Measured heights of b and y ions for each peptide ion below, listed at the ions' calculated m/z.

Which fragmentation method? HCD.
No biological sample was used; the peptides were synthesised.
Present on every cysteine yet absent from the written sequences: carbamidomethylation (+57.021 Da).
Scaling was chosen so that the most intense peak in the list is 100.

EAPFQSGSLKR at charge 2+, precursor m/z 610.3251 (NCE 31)
BEGIN PEAKS
175.119  6 "y1"
201.087  4 "b2"
298.140  1 "b3"
303.214  1 "y2"
388.225  3 "y7++"
416.298  1 "y3"
461.759  8 "y8++"
503.330  2 "y4"
510.285  100 "y9++"
545.804  6 "y10++"
560.352  11 "y5"
647.383  33 "y6"
775.442  31 "y7"
922.510  15 "y8"
1019.563  16 "y9"
END PEAKS

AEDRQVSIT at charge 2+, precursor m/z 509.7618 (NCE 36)
BEGIN PEAKS
120.066  50 "y1"
201.087  100 "b2"
233.150  11 "y2"
300.640  7 "b5++"
393.691  8 "b7++"
472.215  13 "b4"
547.309  19 "y5"
600.274  36 "b5"
699.342  29 "b6"
786.374  94 "b7"
818.437  85 "y7"
899.458  12 "b8"
END PEAKS

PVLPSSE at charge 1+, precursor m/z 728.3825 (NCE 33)
BEGIN PEAKS
148.060  3 "y1"
197.128  48 "b2"
235.092  12 "y2"
310.213  15 "b3"
322.124  10 "y3"
407.265  5 "b4"
419.177  100 "y4"
532.261  24 "y5"
END PEAKS